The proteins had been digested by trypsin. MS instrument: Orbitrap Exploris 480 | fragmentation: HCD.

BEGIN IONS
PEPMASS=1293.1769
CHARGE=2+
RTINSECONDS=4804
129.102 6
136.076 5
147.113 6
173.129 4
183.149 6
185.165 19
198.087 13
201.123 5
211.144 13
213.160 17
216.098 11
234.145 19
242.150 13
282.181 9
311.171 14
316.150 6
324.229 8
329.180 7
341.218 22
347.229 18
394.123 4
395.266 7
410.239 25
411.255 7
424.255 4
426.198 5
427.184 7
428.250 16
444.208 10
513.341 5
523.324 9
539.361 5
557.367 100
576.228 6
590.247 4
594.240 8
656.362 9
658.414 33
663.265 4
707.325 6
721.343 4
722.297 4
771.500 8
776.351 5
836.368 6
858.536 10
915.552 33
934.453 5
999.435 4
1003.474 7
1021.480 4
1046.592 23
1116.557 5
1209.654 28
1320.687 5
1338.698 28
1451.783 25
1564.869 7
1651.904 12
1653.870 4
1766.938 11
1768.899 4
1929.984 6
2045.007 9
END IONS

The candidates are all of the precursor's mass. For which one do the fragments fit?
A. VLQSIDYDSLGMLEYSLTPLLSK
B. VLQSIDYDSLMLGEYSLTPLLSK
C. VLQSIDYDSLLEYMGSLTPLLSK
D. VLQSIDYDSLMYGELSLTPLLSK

C fits best. Matched b and y fragment ions: 19 for A, 19 for B, 23 for C and 19 for D.

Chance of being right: 99%
Ions assigned: 129.102: y1-H2O, 136.076: imm(Y), 147.113: y1, 173.129: internal SI-CO, 183.149: internal PL-CO, 185.165: a2, 198.087: internal QS-H2O, 201.123: internal SI, 211.144: internal PL, 213.160: b2, 216.098: internal QS, 234.145: y2, 242.150: internal LQ, 311.171: internal LQS-H2O, 316.150: internal SID, 324.229: internal PLL, 329.180: internal LQS, 341.218: b3, 347.229: y3, 394.123: internal DYD, 410.239: b4-H2O, 428.250: b4, 444.208: internal QSID, 523.324: b5-H2O, 557.367: y5, 656.362: b6, 658.414: y6, 771.500: y7, 858.536: y8, 915.552: y9, 934.453: b8, 1003.474: b9-H2O, 1021.480: b9, 1046.592: y10, 1116.557: b10-H2O, 1209.654: y11, 1320.687: y12-H2O, 1338.698: y12, 1451.783: y13, 1564.869: y14, 1651.904: y15, 1766.938: y16, 1929.984: y17, 2045.007: y18